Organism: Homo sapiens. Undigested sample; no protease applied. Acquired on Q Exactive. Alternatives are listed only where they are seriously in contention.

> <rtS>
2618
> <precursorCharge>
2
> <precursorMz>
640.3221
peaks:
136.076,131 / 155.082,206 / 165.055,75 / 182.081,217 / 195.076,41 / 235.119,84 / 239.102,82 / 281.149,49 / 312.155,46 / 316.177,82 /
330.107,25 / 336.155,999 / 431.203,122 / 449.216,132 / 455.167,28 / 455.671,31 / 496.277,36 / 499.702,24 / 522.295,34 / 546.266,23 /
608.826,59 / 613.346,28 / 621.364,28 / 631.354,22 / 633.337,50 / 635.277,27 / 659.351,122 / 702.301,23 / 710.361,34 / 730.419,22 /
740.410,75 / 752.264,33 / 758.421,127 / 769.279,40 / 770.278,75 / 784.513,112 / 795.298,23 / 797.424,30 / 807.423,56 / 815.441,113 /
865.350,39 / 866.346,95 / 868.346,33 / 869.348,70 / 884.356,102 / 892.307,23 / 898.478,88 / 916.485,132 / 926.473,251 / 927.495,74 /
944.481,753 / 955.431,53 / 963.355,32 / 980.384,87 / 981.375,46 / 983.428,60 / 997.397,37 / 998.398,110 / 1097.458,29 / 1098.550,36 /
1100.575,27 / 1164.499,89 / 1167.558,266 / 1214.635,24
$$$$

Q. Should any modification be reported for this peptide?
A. Modifications to report: none.

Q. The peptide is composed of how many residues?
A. Peptide length = 12 residues.

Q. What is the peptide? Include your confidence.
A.
#1 HPVDPIVGEPGY (prob. 0.99)

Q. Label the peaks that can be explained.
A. 182.081 = y1, 239.102 = y2, 336.155 = y3, 235.119 = b2, 449.216 = b4, 546.266 = b5, 659.351 = b6, 758.421 = b7, 815.441 = b8, 944.481 = b9, 1098.550 = b11, 316.177 = b3-H2O, 431.203 = b4-H2O, 740.410 = b7-H2O, 797.424 = b8-H2O, 926.473 = b9-H2O, 631.354 = a6, 730.419 = a7, 916.485 = a9, 155.082 = int PG, 312.155 = int PVD, 496.277 = int PIVGE, 522.295 = int PVDPI, 621.364 = int PVDPIV, 136.076 = immonium Y

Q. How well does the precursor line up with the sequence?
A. With a calculated m/z of 640.3195, the error comes to +4.1 ppm.

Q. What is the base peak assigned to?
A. m/z: 336.155 | Ion: y3 | Description: the last 3 residues (PGY), charge 1+

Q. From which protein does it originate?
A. Bromodomain-containing protein 7 (BRD7, Q9NPI1), residues 355 to 366.

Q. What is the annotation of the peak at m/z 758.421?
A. The peak at m/z 758.421 comes from b7, that is, the first 7 residues (HPVDPIV), charge 1+.